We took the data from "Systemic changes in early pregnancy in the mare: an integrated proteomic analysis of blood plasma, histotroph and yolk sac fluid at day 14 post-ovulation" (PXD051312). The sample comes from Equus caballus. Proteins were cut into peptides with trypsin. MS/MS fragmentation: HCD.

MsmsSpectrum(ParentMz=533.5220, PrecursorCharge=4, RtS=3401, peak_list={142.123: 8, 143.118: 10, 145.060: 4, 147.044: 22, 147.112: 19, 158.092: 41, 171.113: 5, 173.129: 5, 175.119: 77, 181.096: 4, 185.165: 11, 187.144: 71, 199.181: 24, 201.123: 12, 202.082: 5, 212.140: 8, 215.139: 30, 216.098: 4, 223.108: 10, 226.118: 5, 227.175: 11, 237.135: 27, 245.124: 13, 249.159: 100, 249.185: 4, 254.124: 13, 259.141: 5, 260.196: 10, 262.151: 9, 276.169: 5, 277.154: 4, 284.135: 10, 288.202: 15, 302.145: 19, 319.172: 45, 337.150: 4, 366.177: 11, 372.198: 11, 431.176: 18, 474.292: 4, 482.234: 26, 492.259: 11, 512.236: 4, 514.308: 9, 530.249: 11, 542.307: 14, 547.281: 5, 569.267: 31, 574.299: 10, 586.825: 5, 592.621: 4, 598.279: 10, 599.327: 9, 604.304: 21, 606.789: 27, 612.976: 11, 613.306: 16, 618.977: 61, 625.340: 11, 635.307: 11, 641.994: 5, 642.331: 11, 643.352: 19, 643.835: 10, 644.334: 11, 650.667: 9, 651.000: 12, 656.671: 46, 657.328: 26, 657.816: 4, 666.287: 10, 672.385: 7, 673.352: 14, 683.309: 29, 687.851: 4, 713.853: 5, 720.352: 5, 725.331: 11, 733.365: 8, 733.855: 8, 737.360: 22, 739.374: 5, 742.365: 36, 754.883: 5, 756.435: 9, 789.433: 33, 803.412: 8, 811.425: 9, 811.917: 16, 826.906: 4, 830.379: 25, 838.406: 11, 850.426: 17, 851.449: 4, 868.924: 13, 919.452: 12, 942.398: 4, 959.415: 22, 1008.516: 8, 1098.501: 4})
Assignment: YLTNRGLTPREFNSYGSR - 99%
Molecular formula: C93H143N29O29
Calculated mass: 2130.0606 Da
Mass error: -0.8 ppm
Share of listed intensity explained: 54%
Neutral mass: 2130.059 Da
Assignments: [(249.16, "a(2)"), (175.12, "y(1)"), (187.14, "int(LT-CO)"), (618.98, "y(16)³⁺"), (656.67, "y(17)³⁺"), (319.17, "y(3)"), (158.09, "y(1)-NH3"), (742.37, "y(13)²⁺"), (569.27, "y(5)"), (215.14, "int(LT)"), (683.31, "y(6)"), (606.79, "y(10)²⁺"), (482.23, "y(4)"), (830.38, "y(7)"), (959.42, "y(8)"), (302.15, "y(3)-NH3"), (245.12, "y(2)-NH3"), (868.92, "y(15)-NH3²⁺"), (919.45, "y(16)-NH3²⁺"), (372.20, "int(TNR)"), (598.28, "y(10)-NH3²⁺"), (143.12, "int(GL-CO)"), (666.29, "y(6)-NH3"), (262.15, "y(2)"), (733.37, "y(13)-H2O²⁺"), (733.86, "y(13)-NH3²⁺"), (259.14, "b(2)-H2O"), (171.11, "int(GL)"), (586.83, "b(10)²⁺"), (547.28, "y(14)³⁺"), (202.08, "int(NS)"), (713.85, "y(12)²⁺"), (277.15, "b(2)"), (216.10, "int(TN)"), (145.06, "int(GS)"), (942.40, "y(8)-NH3"), (1098.50, "y(9)-NH3")]